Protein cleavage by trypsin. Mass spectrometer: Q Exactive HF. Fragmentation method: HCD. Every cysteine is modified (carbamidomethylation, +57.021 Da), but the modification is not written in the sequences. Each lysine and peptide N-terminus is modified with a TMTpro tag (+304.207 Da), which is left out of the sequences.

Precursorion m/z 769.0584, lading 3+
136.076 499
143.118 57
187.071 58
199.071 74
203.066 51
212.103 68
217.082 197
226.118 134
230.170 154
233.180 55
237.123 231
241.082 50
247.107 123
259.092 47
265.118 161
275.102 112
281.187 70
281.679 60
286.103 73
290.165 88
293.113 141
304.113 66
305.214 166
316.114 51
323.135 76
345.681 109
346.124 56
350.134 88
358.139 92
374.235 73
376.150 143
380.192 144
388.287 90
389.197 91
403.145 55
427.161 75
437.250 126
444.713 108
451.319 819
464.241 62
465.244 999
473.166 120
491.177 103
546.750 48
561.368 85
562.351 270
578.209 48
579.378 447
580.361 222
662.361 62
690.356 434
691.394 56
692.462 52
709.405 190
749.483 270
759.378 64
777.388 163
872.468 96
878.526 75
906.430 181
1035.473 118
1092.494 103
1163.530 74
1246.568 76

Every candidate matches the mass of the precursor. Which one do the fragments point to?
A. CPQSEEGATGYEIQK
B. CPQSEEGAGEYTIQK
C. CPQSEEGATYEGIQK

Candidate C: CPQSEEGATYEGIQK. Number of matched b and y ions: 10 for A, 10 for B and 12 for C.

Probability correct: 0.99
Explained peaks: y1 (451.319); y2 (579.378); y3 (692.462); y4 (749.483); y5 (878.526); b1 (465.244); b3 (690.356); b4 (777.388); b5 (906.430); b6 (1035.473); b7 (1092.494); b8 (1163.530); y2-H2O (561.368); y2-NH3 (562.351); y2-NH3²⁺ (281.679); b4-H2O (759.378); b9-H2O (1246.568); a1 (437.250); a3 (662.361); internal EG (187.071); internal SE-H2O (199.071); internal SE (217.082); internal PQ (226.118); internal TY-CO (237.123); internal EE-H2O (241.082); internal TY-H2O (247.107); internal EE (259.092); internal TY (265.118); internal YE-H2O (275.102); internal YE (293.113); internal EEG (316.114); internal SEE (346.124); internal YEG (350.134); internal SEEG (403.145); imm(Y) (136.076); cleaved tag (305.214)